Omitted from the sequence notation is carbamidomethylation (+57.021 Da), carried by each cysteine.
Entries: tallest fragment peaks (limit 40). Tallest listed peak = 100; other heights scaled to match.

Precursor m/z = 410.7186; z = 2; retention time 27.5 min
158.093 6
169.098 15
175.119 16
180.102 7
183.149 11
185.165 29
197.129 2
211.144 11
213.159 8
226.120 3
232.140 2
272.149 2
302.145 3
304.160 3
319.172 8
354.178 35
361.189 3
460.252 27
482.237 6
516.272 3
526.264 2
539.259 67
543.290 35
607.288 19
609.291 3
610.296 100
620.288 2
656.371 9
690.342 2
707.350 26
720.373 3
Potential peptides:
1. LPAGYSGR, probability 99%
Molecular formula: C36H57N11O11
Theoretical neutral mass: 819.4239 Da
Mass error: -1.5 ppm
Order taken from the database: none
Fragment annotation:
158.093 → y1-NH3+
169.098 → int(PA)
175.119 → y1+
183.149 → a2+
211.144 → b2+
226.120 → int(PAG)
232.140 → y2+
302.145 → y3-NH3+
319.172 → y3+
354.178 → y7++
482.237 → y4+
539.259 → y5+
610.296 → y6+
707.350 → y7+

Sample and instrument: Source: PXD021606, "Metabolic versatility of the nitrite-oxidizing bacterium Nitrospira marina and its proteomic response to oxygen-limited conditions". The sample is from Nitrospira marina Nb-295. Experimental condition: strain: Nb-295; material: cells. The proteins were cleaved with trypsin. Mass spectrometer used: Q Exactive.